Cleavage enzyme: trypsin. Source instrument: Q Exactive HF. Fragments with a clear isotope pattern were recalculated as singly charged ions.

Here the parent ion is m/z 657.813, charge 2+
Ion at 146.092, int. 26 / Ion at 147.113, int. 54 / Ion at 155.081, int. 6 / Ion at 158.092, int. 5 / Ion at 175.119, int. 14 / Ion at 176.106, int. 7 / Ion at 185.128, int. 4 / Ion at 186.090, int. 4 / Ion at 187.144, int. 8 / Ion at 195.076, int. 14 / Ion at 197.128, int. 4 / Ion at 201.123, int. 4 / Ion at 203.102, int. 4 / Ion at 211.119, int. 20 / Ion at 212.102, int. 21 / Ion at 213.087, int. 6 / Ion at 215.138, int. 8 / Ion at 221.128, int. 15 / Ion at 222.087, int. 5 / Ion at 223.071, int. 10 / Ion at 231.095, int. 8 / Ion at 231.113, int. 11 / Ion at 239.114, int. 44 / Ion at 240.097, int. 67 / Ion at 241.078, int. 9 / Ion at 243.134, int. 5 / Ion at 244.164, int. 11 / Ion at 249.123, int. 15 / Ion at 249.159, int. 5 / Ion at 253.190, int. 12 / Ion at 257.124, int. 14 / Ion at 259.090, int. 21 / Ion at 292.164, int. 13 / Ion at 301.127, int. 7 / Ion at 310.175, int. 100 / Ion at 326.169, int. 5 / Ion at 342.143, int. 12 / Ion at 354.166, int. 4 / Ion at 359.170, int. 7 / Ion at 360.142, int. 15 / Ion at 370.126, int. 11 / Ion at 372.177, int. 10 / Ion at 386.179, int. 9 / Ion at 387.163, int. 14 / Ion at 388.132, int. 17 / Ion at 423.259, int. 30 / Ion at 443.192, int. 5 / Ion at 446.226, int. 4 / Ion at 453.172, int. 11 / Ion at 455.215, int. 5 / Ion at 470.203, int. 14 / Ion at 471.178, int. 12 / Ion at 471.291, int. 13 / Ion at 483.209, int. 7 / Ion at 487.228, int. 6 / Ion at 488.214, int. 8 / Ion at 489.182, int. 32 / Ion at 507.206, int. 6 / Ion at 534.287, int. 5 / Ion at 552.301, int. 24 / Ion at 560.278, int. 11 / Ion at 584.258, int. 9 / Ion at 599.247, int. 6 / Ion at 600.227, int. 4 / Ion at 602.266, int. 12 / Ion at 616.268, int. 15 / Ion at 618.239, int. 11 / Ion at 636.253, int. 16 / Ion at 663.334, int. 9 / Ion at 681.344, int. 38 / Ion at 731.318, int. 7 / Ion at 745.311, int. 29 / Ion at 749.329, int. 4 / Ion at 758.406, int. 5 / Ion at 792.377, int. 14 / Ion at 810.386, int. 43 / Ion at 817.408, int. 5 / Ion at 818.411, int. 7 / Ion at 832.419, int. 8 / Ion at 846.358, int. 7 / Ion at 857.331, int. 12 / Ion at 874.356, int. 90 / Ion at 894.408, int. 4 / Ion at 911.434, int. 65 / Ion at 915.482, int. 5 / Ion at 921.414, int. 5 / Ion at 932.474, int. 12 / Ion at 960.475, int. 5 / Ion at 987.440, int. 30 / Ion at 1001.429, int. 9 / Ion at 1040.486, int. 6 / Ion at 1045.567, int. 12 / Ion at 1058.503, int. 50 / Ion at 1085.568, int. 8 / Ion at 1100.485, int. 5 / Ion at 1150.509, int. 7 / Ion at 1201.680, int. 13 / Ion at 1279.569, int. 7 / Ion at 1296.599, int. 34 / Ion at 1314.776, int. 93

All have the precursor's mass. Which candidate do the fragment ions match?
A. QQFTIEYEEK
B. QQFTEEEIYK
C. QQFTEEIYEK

QQFTEEEIYK, listed as B. Series b and y, matched ions: 5 for A, 9 for B and 7 for C.

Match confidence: firm
Explained peaks: 147.11 (y1); 310.18 (y2); 423.26 (y3); 552.30 (y4); 681.34 (y5); 810.39 (y6); 911.43 (y7); 1058.50 (y8); 257.12 (b2); 292.16 (y2-H2O); 534.29 (y4-H2O); 663.33 (y5-H2O); 792.38 (y6-H2O); 894.41 (y7-NH3); 1040.49 (y8-H2O); 239.11 (b2-H2O); 240.10 (b2-NH3); 386.18 (b3-H2O); 387.16 (b3-NH3); 487.23 (b4-H2O); 488.21 (b4-NH3); 616.27 (b5-H2O); 745.31 (b6-H2O); 874.36 (b7-H2O); 987.44 (b8-H2O); 1150.51 (b9-H2O); 215.14 (internal EI-CO); 221.13 (internal FT-CO); 231.11 (internal FT-H2O); 243.13 (internal EI); 249.12 (internal FT); 259.09 (internal EE); 354.17 (internal EEI-H2O); 360.14 (internal TEE); 370.13 (internal EEE-H2O); 372.18 (internal EEI); 388.13 (internal EEE); 489.18 (internal TEEE); 507.21 (internal FTEE)